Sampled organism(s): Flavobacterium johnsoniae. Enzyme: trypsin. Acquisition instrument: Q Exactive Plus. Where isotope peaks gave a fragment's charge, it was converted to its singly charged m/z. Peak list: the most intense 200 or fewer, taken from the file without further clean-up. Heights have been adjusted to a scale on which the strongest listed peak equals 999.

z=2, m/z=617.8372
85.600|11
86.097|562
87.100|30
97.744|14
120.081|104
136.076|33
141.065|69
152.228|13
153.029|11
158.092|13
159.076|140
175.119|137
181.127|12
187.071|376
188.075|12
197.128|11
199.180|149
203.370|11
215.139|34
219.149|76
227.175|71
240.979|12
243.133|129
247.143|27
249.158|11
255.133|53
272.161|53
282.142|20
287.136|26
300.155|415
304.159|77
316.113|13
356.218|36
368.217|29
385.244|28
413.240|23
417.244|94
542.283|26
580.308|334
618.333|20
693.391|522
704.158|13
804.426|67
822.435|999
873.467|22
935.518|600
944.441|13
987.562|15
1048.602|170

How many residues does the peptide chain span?
Peptide length = 10 residues.

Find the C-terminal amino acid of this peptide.
That is arginine (R).

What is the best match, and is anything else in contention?
GELLELYIER, 99%

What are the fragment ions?
- Imm-L/I, 86.097
- Imm-L/I+i, 87.100
- Imm-Y, 136.076
- y1-NH3, 158.092
- a2, 159.076
- y1, 175.119
- b2, 187.071
- b2+i, 188.075
- int(LL-CO), 199.180
- int(EL-CO), 215.139
- int(LL), 227.175
- int(EL), 243.133
- a3, 272.161
- b3-H2O, 282.142
- y2-NH3, 287.136
- b3, 300.155
- y2, 304.159
- int(ELL), 356.218
- a4, 385.244
- b4, 413.240
- y3, 417.244
- b5, 542.283
- y4, 580.308
- y5, 693.391
- y6-H2O, 804.426
- y6, 822.435
- y7, 935.518
- y8, 1048.602

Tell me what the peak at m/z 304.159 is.
m/z 304.159 = y2; the last 2 residues (ER), charge 1+.